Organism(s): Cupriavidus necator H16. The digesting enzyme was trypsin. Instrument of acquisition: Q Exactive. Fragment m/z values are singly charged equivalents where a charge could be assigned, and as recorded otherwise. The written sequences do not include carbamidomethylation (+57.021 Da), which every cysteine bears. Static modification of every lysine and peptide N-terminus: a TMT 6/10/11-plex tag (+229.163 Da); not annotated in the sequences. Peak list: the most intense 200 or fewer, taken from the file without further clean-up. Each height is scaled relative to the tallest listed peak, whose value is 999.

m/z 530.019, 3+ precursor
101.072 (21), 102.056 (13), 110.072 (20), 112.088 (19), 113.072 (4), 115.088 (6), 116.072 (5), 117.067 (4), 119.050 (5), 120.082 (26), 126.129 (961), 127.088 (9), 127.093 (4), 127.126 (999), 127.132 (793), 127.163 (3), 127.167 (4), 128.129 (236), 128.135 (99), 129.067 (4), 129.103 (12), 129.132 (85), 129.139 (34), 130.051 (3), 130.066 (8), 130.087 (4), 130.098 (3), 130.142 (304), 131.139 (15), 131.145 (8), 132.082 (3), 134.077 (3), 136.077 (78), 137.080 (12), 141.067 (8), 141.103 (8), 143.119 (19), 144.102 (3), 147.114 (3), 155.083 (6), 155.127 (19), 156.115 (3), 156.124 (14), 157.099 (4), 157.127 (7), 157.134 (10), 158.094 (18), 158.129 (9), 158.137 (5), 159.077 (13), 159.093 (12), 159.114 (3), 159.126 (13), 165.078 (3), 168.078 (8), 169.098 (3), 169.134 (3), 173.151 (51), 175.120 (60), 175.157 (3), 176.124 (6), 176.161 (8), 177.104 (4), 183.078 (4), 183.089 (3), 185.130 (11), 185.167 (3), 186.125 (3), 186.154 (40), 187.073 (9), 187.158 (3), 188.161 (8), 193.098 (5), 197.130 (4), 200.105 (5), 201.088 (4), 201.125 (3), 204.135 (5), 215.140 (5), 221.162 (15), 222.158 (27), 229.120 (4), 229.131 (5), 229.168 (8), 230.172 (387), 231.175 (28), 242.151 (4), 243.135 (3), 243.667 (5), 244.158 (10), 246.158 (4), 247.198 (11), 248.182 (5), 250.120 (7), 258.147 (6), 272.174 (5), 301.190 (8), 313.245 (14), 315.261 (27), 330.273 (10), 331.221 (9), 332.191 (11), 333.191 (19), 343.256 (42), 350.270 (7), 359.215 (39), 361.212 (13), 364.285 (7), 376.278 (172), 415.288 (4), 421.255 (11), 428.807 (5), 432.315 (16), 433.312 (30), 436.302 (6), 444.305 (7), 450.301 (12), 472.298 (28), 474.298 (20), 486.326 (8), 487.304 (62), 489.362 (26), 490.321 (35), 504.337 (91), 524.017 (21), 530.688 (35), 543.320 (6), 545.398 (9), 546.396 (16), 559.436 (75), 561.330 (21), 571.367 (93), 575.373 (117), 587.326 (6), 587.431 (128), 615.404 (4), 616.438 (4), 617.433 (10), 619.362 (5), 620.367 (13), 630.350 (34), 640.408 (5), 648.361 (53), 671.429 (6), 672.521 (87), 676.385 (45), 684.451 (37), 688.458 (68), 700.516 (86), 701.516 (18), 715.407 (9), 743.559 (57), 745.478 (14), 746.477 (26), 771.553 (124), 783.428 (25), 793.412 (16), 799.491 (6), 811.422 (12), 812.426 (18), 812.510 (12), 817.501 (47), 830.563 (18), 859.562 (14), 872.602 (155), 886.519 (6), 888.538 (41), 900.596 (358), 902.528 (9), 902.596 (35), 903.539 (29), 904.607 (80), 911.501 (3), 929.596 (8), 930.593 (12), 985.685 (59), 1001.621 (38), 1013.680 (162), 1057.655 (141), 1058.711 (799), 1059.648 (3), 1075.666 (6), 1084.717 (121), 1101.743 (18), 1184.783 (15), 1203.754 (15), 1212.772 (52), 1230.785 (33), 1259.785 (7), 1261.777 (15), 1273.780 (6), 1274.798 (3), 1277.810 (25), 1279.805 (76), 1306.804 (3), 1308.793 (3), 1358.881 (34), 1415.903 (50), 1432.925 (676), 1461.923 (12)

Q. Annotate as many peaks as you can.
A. 376.278 (y1 +K); 504.337 (y2 +Q); 575.373 (y3 +A); 688.458 (y4 +L); 817.501 (y5 +E); 888.538 (y6 +A); 1001.621 (y7 +L); 587.431 (b1 +K); 700.516 (b2 +L); 771.553 (b3 +A); 900.596 (b4 +E); 1013.680 (b5 +L); 1084.717 (b6 +A); 1212.772 (b7 +Q); 486.326 (y2-H2O); 244.158 (y2-NH3++); 671.429 (y4-NH3); 799.491 (y5-H2O); 559.436 (a1); 672.521 (a2); 743.559 (a3); 872.602 (a4); 985.685 (a5); 1184.783 (a7); 524.017 (parent-H2O+++); 101.072 (Imm-Q); 102.056 (Imm-E); 230.172 (tag ion); 126.129 (tag reporter); 127.126 (tag reporter); 127.132 (tag reporter); 128.129 (tag reporter); 128.135 (tag reporter); 129.132 (tag reporter); 129.139 (tag reporter); 130.142 (tag reporter); 131.139 (tag reporter); 131.145 (tag reporter); 231.175 (tag ion iso1); 701.516 (b2 iso1)

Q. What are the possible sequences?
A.
* KLAELAQK (confidence 0.99)

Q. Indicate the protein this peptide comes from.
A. C-terminal processing peptidase-3, periplasmic (ctp, Q0KET9), residues 218 to 225.

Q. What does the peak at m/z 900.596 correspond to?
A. The peak at m/z 900.596 is b4: the first 4 residues (KLAE), charge 1+.

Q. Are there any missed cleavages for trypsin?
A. 1 missed, following K1.